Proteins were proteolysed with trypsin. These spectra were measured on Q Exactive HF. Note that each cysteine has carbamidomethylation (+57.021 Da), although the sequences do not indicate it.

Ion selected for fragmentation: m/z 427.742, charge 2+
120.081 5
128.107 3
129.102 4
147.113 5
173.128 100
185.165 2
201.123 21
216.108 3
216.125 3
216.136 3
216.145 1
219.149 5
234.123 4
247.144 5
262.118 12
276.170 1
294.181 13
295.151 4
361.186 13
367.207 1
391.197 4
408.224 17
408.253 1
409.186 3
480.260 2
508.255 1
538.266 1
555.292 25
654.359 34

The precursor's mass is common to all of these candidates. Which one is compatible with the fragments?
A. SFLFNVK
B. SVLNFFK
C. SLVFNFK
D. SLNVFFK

C
Tally of matched b and y ions: 1 for A, 3 for B, 6 for C and 4 for D.

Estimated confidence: 99%
Assigned peaks: {"120.08": "imm. F", "129.10": "y1-H2O+", "147.11": "y1+", "173.13": "a2+", "201.12": "b2+", "219.15": "int(VF-CO)", "234.12": "int(FN-CO)", "247.14": "int(VF)", "262.12": "int(FN)", "276.17": "y2-H2O+", "294.18": "y2+", "361.19": "int(VFN)", "391.20": "y3-NH3+", "408.22": "y3+", "409.19": "int(FNF)", "508.26": "int(VFNF)", "538.27": "y4-NH3+", "555.29": "y4+", "654.36": "y5+"}